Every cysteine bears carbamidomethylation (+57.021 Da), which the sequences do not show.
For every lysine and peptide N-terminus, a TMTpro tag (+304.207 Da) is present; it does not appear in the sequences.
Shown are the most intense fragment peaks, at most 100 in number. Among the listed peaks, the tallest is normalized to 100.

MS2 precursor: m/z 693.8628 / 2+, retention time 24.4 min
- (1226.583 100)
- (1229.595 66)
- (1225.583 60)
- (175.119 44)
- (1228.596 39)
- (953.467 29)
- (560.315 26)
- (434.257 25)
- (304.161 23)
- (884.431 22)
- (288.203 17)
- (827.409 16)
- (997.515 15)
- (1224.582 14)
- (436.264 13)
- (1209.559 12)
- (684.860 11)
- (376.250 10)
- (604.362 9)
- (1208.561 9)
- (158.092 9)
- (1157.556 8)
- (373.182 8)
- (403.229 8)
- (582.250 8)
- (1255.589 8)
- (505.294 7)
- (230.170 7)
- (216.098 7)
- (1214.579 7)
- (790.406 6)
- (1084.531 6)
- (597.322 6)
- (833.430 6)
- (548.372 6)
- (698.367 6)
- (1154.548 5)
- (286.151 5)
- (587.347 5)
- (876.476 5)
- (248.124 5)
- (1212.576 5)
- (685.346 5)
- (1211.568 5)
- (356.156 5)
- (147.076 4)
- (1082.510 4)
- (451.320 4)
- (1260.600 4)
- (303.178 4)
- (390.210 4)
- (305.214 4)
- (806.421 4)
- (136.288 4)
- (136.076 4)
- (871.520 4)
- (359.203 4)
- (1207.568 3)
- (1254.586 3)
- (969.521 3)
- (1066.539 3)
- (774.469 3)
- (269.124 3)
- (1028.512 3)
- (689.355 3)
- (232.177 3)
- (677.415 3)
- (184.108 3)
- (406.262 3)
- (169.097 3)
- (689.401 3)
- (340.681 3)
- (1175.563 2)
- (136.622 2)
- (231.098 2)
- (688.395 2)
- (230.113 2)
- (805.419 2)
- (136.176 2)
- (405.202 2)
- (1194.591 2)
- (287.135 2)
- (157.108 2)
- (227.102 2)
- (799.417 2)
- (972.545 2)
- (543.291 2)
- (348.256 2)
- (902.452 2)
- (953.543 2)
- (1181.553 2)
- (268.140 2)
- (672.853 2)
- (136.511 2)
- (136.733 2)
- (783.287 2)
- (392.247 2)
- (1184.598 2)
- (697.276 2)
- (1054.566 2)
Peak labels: 175.12 is y1 +R; 303.18 is y2 +Q; 390.21 is y3 +S; 560.32 is y5 +GI; 689.36 is y6 +E; 790.41 is y7 +T; 953.47 is y8 +Y; 434.26 is b1 +E; 597.32 is b2 +Y; 698.37 is b3 +T; 827.41 is b4 +E; 884.43 is b5 +G; 997.52 is b6 +I; 157.11 is y1-H2O; 158.09 is y1-NH3; 286.15 is y2-NH3; 373.18 is y3-NH3; 543.29 is y5-NH3; 1066.54 is b7-H2O; 1194.59 is b8-H2O; 406.26 is a1; 799.42 is a4; 969.52 is a6; 684.86 is precursor-H2O++; 685.35 is precursor-NH3++; 136.08 is imm Y; 305.21 is whole tag
Shortlist:
1) EYTEGISQR, very strong, 99%
Elemental formula: C53[13C]7H96N14[15N]2O21
Calculated mass: 1385.7111 Da
Precursor mass error: -0.1 ppm
Matched intensity: 31%
Backbone bonds with an ion: 8 of 8
Protein match: Mitochondrial fission factor (Mff, Q6PCP5)
Taxon: Mus musculus
Observed mass: 1385.711 Da
Termini: one end was not made by the enzyme
Stretches of unproven order: none

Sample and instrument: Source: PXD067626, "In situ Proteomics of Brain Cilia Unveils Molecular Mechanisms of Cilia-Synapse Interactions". The specimen is from Mus musculus. Sample details: extract: streptavidin-enriched biotinylated proteins; fraction: fraction 1. Proteolysis: trypsin. Fragmented by HCD.